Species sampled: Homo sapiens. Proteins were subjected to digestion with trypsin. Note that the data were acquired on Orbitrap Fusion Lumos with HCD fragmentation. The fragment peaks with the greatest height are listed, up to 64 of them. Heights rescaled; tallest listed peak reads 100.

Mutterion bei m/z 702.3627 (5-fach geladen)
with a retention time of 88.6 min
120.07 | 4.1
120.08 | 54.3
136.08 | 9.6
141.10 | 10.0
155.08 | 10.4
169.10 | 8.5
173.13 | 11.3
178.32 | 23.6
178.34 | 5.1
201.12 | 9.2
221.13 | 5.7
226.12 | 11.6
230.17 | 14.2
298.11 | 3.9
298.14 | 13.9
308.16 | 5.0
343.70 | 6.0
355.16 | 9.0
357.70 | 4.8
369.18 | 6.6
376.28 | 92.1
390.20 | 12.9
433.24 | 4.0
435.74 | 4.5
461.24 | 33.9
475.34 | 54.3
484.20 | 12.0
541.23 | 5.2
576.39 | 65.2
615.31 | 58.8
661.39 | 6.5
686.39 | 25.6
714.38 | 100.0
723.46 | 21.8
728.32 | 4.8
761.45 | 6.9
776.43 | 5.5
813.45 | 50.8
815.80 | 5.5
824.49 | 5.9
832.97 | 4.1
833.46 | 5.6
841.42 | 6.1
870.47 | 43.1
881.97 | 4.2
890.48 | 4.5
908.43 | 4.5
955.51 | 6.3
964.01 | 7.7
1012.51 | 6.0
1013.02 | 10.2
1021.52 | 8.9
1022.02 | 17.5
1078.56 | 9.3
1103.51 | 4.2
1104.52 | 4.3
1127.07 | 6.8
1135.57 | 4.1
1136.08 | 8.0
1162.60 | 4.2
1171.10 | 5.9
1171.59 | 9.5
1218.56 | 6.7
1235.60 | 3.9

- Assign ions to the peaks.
  imm(F)	120.08
internal AP-CO	141.10
internal PG	155.08
internal AP	169.10
internal TV-CO	173.13
internal TV	201.12
internal APG	226.12
cleaved tag	230.17
internal PAE	298.14
internal GPAE	355.16
internal PAEA	369.18
y1	376.28
b1	390.20
a2	433.24
b2	461.24
y2	475.34
internal PAEAD	484.20
y3	576.39
b4	615.31
a5	686.39
b5	714.38
y4	723.46
y11 2+	776.43
b6	813.45
y12 2+	832.97
b7	870.47
y13-NH3 2+	881.97
y13 2+	890.48
y14 2+	964.01
y15-H2O 2+	1012.51
y15-NH3 2+	1013.02
y15 2+	1021.52
y15 2+ 13C	1022.02
y17-NH3 2+	1127.07
y17 2+	1135.57
y17 2+ 13C	1136.08
y18 2+	1171.10
y18 2+ 13C	1171.59

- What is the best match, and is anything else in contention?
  {"[+229.1629]-C[+57.0215]APGVVGPAEADIDFDIIRNDNDTFTVK[+229.1629]": 0.99}